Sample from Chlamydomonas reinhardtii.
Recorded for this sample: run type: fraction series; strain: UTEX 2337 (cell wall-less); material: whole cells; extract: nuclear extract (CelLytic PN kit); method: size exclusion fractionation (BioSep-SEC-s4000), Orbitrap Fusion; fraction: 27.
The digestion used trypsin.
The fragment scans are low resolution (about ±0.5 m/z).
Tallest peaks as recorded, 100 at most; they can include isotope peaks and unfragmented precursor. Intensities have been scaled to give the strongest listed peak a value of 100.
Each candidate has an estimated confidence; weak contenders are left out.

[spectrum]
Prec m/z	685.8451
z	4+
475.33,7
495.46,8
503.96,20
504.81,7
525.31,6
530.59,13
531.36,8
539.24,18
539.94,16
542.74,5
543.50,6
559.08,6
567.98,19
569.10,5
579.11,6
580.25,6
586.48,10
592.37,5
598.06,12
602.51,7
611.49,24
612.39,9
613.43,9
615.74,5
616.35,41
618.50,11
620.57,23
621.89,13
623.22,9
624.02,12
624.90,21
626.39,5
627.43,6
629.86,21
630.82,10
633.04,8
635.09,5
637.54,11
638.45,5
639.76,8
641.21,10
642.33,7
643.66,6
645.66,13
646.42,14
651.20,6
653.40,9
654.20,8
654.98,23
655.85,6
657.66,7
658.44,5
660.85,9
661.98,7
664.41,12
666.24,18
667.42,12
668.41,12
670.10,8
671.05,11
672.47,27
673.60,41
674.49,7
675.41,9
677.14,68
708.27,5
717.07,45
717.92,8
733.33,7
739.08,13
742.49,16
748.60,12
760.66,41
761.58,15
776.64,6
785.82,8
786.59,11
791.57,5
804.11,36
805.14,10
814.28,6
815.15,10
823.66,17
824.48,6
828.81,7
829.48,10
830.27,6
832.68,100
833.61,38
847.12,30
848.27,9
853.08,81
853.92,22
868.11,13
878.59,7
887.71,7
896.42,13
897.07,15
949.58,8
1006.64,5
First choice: ALANKPAPDAGAGSSSSSSGAGAGGSKPAPSK
Certainty: 0.99
Modified residues: none
Elemental formula: C112H186N36O44
Monoisotopic mass: 2739.3424 Da
Mass error: +3.3 ppm
Intensity explained: 33%
Bond coverage: 10 of 31
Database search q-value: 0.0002
Source protein: Signal recognition particle 19 kDa protein (CHLRE_02g095070v5, A0A2K3E1M9)
Position in protein: 112-143
Order not shown by the fragments: A1-L2, A3-D9, S17-S26, K27-K32
Labelled peaks:
m/z 627.43: y6
m/z 673.60: y16²⁺
m/z 717.07: y17²⁺
m/z 760.66: y18²⁺
m/z 804.11: y19²⁺
m/z 832.68: y20²⁺
m/z 868.11: y21²⁺
m/z 896.42: y22²⁺
m/z 853.08: y30³⁺
m/z 878.59: b9
m/z 949.58: b10
m/z 1006.64: b11
m/z 503.96: b11²⁺
m/z 567.98: b13²⁺
m/z 611.49: b14²⁺
m/z 654.98: b15²⁺